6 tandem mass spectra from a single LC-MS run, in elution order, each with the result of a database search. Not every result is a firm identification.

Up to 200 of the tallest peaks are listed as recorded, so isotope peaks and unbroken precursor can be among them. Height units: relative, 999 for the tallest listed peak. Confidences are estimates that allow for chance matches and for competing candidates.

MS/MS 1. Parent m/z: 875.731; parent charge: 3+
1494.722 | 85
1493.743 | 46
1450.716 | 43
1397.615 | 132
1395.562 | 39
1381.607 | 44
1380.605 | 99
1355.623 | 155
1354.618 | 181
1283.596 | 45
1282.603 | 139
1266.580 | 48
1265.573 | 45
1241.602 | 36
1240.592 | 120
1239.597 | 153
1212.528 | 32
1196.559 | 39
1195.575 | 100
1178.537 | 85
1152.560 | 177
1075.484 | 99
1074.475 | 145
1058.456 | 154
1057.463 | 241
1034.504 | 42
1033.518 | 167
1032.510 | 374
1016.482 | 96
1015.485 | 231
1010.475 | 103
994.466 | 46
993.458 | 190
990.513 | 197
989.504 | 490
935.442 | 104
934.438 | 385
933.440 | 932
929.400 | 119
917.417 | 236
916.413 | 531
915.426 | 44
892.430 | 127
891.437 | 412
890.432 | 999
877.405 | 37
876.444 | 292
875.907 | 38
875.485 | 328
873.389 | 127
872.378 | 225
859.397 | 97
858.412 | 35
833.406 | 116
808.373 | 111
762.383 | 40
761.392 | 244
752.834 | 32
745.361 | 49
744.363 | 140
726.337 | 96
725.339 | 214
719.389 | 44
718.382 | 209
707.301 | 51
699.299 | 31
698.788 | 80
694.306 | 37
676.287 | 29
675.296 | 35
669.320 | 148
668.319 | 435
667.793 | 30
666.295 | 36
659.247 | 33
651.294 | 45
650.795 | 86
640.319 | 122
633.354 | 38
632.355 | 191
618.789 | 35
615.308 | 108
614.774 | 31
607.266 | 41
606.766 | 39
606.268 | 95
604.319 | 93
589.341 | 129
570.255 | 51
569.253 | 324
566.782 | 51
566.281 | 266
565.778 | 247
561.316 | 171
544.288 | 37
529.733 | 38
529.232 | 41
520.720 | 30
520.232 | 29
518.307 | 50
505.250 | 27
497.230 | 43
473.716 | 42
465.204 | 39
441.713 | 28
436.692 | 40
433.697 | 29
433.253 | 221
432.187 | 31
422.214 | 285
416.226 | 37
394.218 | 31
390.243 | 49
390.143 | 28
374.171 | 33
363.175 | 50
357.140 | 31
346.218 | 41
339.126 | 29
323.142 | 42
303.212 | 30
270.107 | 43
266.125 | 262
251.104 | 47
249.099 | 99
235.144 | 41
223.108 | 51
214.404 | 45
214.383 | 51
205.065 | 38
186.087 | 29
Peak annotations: nothing assigned
Suggested sequence: not identified

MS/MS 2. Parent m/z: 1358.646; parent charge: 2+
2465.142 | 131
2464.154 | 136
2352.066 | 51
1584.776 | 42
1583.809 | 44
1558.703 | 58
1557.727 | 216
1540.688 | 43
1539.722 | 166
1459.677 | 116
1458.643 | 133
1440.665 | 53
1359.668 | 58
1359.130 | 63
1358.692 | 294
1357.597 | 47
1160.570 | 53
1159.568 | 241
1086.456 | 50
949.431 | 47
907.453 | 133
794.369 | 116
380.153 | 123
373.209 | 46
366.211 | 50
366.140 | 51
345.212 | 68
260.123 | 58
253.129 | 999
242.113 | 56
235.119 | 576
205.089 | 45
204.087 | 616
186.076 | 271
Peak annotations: 253.129 y2 +PH, 366.211 y3 +L, 949.431 y8, 1159.568 y10 +PI, 1583.809 y14, 260.123 b3 +TTG, 373.209 b4 +I, 1458.643 b15, 1557.727 b16 +V, 2464.154 b24, 235.119 y2-H2O, 242.113 b3-H2O, 1539.722 b16-H2O, 345.212 a4, 1160.570 y10 isotope, 2465.142 b24 isotope
Suggested sequence: TTGIVMDSGDGVSHTVPIYEGYALPH - 90%
Modified residues: none
Calculated mass: 2715.2850 Da

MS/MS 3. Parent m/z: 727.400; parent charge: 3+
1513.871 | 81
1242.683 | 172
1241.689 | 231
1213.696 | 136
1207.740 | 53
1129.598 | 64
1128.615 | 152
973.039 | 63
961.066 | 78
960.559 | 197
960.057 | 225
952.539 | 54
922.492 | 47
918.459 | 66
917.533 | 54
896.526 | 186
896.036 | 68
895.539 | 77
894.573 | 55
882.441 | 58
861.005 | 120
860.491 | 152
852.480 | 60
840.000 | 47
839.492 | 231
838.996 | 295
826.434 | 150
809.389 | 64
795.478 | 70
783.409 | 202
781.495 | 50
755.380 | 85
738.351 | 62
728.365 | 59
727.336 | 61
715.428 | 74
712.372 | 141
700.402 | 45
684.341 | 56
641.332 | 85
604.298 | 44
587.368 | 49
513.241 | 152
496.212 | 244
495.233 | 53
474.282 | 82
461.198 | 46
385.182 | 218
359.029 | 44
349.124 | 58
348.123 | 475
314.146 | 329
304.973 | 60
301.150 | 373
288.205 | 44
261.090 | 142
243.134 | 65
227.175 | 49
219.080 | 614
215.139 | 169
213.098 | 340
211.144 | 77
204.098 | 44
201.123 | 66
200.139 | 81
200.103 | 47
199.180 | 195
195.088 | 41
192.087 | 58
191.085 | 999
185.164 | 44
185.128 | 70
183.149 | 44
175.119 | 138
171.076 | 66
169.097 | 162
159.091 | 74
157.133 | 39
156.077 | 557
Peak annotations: 156.077 y1 +H, 213.098 y2 +G, 314.146 y3 +T, 385.182 y4 +A, 513.241 y5 +Q, 684.341 y6 +K[Carbamyl], 755.380 y7 +A, 860.491 y16++, 219.080 b2 +SM, 348.123 b3 +E, 1128.615 b10, 1241.689 b11 +I, 195.088 y2-H2O, 495.233 y5-H2O, 496.212 y5-NH3, 738.351 y7-NH3, 809.389 y8-NH3, 973.039 y18-NH3++, 191.085 a2, 1213.696 a11, 157.133 internal-LA-CO, 183.149 internal-PL-CO, 185.128 internal-LA, 199.180 internal-LI-CO, 200.103 internal-QA, 201.123 internal-LS, 211.144 internal-PL, 215.139 internal-TL, 227.175 internal-LI, 243.134 internal-EL, 261.090 internal-ME, 301.150 internal-QAT, 192.087 a2 isotope, 349.124 b3 isotope, 1242.683 b11 isotope
Suggested sequence: SMELSTLRPLILAAK[Carbamyl]QATGH - 85%
Modified residues: carbamylation on K15
Calculated mass: 2179.1783 Da
From protein: non-specific serine/threonine protein kinase (DPMN_004239, A0A9D4MPZ4)

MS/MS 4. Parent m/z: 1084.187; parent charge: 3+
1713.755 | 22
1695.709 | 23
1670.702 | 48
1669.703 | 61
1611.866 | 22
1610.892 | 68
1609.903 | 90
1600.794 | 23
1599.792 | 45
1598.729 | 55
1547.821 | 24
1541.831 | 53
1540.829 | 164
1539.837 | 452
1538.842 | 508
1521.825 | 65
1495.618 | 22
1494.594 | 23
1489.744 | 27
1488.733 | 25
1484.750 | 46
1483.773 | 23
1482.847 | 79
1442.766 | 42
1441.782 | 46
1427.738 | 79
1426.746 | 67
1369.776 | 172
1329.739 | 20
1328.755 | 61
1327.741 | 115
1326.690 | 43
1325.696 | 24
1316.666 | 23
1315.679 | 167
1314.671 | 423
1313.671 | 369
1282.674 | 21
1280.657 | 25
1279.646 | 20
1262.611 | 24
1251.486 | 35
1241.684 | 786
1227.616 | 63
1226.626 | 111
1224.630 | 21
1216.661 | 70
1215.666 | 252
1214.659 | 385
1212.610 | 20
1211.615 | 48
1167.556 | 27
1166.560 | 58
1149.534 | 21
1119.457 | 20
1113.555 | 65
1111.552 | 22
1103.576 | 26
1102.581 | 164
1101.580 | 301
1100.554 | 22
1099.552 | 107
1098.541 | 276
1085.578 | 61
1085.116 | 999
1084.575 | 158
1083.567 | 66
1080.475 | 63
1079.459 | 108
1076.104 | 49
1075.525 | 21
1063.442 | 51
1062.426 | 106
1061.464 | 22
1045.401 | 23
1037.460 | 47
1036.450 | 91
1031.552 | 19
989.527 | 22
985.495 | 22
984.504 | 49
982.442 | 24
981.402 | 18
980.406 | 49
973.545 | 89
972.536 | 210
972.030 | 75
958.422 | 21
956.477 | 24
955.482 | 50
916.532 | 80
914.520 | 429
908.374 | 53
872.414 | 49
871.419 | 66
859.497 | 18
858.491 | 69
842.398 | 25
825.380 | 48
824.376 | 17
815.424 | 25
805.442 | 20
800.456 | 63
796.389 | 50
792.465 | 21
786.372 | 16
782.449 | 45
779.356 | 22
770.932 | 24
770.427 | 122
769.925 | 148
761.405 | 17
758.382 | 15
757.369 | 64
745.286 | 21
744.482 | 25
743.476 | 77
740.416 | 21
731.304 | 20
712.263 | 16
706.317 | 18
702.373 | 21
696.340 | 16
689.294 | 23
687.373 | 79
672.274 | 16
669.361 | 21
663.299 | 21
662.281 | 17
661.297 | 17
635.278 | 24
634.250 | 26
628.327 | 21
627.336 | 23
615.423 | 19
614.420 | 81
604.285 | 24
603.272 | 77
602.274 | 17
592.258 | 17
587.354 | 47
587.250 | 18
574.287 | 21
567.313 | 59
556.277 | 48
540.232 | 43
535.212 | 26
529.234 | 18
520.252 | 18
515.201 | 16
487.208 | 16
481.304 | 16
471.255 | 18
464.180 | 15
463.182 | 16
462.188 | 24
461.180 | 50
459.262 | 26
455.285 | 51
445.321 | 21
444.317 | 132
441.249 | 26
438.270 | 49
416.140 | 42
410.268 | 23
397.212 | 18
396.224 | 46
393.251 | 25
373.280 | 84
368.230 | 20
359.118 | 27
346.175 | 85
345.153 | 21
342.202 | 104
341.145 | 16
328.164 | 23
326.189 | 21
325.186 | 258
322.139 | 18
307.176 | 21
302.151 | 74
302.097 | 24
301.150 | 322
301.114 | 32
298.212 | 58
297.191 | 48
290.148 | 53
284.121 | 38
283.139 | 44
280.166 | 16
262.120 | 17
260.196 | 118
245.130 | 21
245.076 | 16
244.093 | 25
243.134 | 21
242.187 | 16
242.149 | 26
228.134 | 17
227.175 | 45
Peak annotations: 260.196 y2 +LK, 373.280 y3 +L, 444.317 y4 +A, 614.420 y6 +GL, 743.476 y7 +E, 858.491 y8 +D, 972.536 y9 +N, 1101.580 y10 +E, 1214.659 y11 +L, 1327.741 y12 +I, 1441.782 y13 +N, 1538.842 y14 +P, 769.925 y14++, 805.442 y15++ +A, 520.252 b4, 635.278 b5 +D, 706.317 b6 +A, 1079.459 b9 +C[Carbamidomethyl]NV, 540.232 b9++, 1494.594 b14, 242.187 y2-H2O, 1521.825 y14-NH3, 761.405 y14-NH3++, 689.294 b6-NH3, 345.153 b6-NH3++, 1062.426 b9-NH3, 1119.457 b10-NH3, 307.176 a2, 242.149 internal-GLA, 244.093 internal-EGG, 262.120 internal-GGF, 283.139 internal-APN, 298.212 internal-LAL, 301.114 internal-GQD, 302.097 internal-GDE, 325.186 internal-PNI, 359.118 internal-END, 396.224 internal-APNI, 416.140 internal-NDEG, 438.270 internal-PNIL, 464.180 internal-YGQD, 567.313 internal-PNILE, 326.189 internal-PNI isotope, 445.321 y4 isotope, 615.423 y6 isotope, 744.482 y7 isotope, 770.427 y14++ isotope, 770.932 y14++ 2nd isotope, 859.497 y8 isotope, 973.545 y9 isotope, 1102.581 y10 isotope, 1103.576 y10 2nd isotope, 1215.666 y11 isotope, 1216.661 y11 2nd isotope, 1328.755 y12 isotope, 1539.837 y14 isotope, 1540.829 y14 2nd isotope, 1541.831 y14 3rd isotope
Suggested sequence: K[Carbamyl]YGQDAC[Carbamidomethyl]NVGDEGGFAPNILENDEGLALLK - 85%
Modified residues: carbamylation on K1 and carbamidomethylation on C7
Calculated mass: 3249.5248 Da
From protein: Enolase (DPMN_159151, A0A9D4IQG2)

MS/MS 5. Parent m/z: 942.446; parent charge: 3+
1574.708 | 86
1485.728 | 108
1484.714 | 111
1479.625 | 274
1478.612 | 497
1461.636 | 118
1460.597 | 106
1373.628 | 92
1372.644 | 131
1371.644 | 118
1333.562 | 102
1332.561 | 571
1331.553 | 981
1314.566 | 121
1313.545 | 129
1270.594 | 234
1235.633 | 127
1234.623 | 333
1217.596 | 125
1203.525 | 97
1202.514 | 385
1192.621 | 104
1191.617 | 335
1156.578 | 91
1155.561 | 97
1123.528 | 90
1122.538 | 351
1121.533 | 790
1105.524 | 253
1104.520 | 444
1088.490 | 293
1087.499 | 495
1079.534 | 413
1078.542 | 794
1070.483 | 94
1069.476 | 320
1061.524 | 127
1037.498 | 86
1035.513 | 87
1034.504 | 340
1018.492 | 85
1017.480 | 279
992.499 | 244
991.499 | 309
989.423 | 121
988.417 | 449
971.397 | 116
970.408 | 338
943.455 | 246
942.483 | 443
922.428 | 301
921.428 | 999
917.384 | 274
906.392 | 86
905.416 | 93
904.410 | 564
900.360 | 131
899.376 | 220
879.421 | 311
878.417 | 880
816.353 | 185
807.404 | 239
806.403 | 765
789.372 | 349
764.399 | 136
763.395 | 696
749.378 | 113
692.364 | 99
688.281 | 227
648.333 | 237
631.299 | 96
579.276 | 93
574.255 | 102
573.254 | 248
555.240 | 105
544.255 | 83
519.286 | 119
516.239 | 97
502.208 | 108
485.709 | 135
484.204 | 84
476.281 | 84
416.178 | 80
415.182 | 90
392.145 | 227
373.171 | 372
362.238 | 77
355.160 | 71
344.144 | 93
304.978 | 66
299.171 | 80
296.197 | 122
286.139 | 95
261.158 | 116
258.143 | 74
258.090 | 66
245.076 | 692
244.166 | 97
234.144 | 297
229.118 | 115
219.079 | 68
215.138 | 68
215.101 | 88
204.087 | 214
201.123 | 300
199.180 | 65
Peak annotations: 234.144 y2 +SK, 519.286 y4 +NK[Carbamyl], 648.333 y5 +E, 749.378 y6 +T, 806.403 y7 +G, 921.428 y8 +D, 1034.504 y9 +L, 1121.533 y10 +S, 1234.623 y11 +L, 258.143 b3 +SGL, 373.171 b4 +D, 502.208 b5 +E, 573.254 b6 +A, 688.281 b7 +D, 816.353 b8 +Q, 917.384 b9 +T, 988.417 b10 +A, 1087.499 b11 +V, 1202.514 b12 +D, 1331.553 b13 +E, 1478.612 b14 +F, 631.299 y5-NH3, 789.372 y7-NH3, 904.410 y8-NH3, 1017.480 y9-NH3, 1104.520 y10-NH3, 1217.596 y11-NH3, 355.160 b4-H2O, 484.204 b5-H2O, 555.240 b6-H2O, 899.376 b9-H2O, 900.360 b9-NH3, 970.408 b10-H2O, 971.397 b10-NH3, 1069.476 b11-H2O, 1313.545 b13-H2O, 1460.597 b14-H2O, 1574.708 b15-NH3, 201.123 internal-LS, 215.101 internal-VD, 229.118 internal-LD, 245.076 internal-DE, 261.158 internal-FL, 286.139 internal-GLD, 344.144 internal-VDE, 392.145 internal-DEF, 415.182 internal-GLDE, 416.178 internal-ADQT, 516.239 internal-TENK[Carbamyl], 574.255 b6 isotope, 807.404 y7 isotope, 905.416 y8-NH3 isotope, 922.428 y8 isotope, 989.423 b10 isotope, 1018.492 y9-NH3 isotope, 1035.513 y9 isotope, 1070.483 b11-H2O isotope, 1105.524 y10-NH3 isotope, 1122.538 y10 isotope, 1203.525 b12 isotope, 1235.633 y11 isotope, 1332.561 b13 isotope, 1333.562 b13 2nd isotope, 1479.625 b14 isotope
Suggested sequence: SGLDEADQTAVDEFLLSLDGTENK[Carbamyl]SK - 90%
Modified residues: carbamylation on K24
Calculated mass: 2824.3250 Da
From protein: Enolase (DPMN_159151, A0A9D4IQG2)

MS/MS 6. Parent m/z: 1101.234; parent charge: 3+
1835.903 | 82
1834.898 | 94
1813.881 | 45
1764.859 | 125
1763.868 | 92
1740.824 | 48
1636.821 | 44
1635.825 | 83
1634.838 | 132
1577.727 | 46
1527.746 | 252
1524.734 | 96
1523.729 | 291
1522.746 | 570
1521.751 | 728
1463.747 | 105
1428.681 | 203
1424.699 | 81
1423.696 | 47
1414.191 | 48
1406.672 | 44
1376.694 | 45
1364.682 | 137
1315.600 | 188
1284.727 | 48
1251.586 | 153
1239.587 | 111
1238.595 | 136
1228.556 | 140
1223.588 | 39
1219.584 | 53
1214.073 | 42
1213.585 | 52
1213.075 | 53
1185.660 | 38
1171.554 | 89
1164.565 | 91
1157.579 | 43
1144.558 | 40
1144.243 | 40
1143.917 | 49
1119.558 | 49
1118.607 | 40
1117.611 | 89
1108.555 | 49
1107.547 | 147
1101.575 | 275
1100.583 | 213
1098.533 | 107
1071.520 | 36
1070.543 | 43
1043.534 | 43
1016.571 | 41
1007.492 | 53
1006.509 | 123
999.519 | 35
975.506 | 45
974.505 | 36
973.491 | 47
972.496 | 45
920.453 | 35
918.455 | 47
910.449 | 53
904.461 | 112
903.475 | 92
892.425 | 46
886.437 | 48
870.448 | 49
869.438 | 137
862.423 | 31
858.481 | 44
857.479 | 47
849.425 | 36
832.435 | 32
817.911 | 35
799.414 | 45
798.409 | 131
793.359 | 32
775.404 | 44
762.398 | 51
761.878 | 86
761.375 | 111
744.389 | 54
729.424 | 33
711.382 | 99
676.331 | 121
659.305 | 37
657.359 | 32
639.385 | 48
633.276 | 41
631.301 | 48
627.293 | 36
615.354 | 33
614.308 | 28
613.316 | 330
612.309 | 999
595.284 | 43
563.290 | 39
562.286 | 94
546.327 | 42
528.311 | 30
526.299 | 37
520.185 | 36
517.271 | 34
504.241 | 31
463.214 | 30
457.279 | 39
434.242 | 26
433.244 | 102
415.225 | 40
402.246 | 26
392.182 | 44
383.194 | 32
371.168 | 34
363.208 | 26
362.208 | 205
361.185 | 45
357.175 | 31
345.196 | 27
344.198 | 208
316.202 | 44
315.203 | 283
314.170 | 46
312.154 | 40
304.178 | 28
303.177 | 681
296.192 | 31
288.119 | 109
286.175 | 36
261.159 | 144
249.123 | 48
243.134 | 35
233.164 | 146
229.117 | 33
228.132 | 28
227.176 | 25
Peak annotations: 303.177 y2 +QR, 612.309 y5 +PPD, 711.382 y6 +V, 798.409 y7 +S, 869.438 y8 +A, 1006.509 y9 +H, 1107.547 y10 +T, 1238.595 y11 +M, 1424.699 y13 +SV, 1521.751 y14 +P, 761.375 y14++, 1634.838 y15 +L, 817.911 y15++, 1763.868 y16 +E, 1834.898 y17 +A, 1213.075 y23++, 261.159 b2 +IF, 362.208 b3 +T, 546.327 b5 +LA, 762.398 b7 +ES, 249.123 y4-H2O++, 595.284 y5-NH3, 1406.672 y13-H2O, 344.198 b3-H2O, 457.279 b4-H2O, 528.311 b5-H2O, 657.359 b6-H2O, 744.389 b7-H2O, 857.479 b8-H2O, 233.164 a2, 228.132 internal-LGG, 243.134 internal-EL, 286.175 internal-TLA, 288.119 internal-AES, 314.170 internal-LAE, 433.244 internal-FTLA, 304.178 y2 isotope, 363.208 b3 isotope, 613.316 y5 isotope, 761.878 y14++ isotope, 799.414 y7 isotope, 858.481 b8-H2O isotope, 870.448 y8 isotope, 1108.555 y10 isotope, 1213.585 y23++ isotope, 1522.746 y14 isotope, 1764.859 y16 isotope, 1835.903 y17 isotope
Suggested sequence: IFTLAESLGGFESLAELPSVMTHASVPPDQR isolated at M+2 - 99%
Modified residues: none
Calculated mass: 3298.6544 Da
From protein: cystathionine gamma-lyase (DPMN_174791, A0A9D4E7T7)

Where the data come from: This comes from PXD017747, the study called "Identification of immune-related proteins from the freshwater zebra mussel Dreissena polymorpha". Organism of origin: Dreissena polymorpha. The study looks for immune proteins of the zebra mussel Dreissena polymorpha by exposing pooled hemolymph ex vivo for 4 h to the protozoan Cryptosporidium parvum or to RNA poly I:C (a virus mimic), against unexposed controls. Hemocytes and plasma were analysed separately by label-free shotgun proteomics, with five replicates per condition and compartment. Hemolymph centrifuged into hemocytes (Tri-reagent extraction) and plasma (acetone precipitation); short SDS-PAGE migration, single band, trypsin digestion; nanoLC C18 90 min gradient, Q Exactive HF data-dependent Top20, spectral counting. The peptides come from proteins digested with trypsin. MS/MS acquired on Q Exactive HF.